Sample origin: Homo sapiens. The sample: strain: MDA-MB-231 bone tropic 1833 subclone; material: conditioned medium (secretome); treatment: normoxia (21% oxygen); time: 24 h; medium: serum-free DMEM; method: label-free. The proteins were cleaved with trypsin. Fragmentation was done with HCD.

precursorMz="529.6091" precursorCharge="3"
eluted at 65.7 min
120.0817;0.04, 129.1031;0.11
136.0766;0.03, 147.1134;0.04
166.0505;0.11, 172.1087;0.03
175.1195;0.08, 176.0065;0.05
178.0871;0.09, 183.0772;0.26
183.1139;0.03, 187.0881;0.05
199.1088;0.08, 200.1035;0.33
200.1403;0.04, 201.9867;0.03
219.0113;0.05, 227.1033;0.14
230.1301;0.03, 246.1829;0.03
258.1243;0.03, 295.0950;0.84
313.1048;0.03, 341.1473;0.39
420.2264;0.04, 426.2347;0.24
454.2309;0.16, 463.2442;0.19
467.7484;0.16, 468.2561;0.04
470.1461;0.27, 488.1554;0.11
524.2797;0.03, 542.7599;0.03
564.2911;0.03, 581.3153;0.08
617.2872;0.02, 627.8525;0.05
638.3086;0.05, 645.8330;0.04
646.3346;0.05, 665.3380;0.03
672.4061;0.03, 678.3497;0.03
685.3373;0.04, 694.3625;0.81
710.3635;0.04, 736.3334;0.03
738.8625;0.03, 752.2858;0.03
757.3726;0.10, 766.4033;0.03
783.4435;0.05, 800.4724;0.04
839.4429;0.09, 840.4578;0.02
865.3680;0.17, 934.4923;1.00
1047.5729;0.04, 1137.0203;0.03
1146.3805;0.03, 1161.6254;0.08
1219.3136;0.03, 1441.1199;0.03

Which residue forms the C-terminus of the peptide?
Arginine, symbol R.

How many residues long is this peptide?
The peptide has 13 residues.

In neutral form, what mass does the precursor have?
Using (m/z − 1.00728) × 3, the mass is 1585.805 Da.

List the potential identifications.
AQPENIPAKNWYR
How sure: 0.99

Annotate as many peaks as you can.
136.0766 (imm. Y), 172.1087 (a2), 175.1195 (y1), 183.0772 (b2-NH3), 199.1088 (internal PE-CO), 200.1035 (b2), 200.1403 (internal AK), 227.1033 (internal PE), 341.1473 (internal PEN), 454.2309 (internal PENI), 463.2442 (y11+++), 467.7484 (y7++), 581.3153 (y9++), 638.3086 (y4), 645.8330 (y10++), 646.3346 (y10++ 13C), 694.3625 (y11++), 766.4033 (y5), 934.4923 (y7), 1047.5729 (y8), 1161.6254 (y9)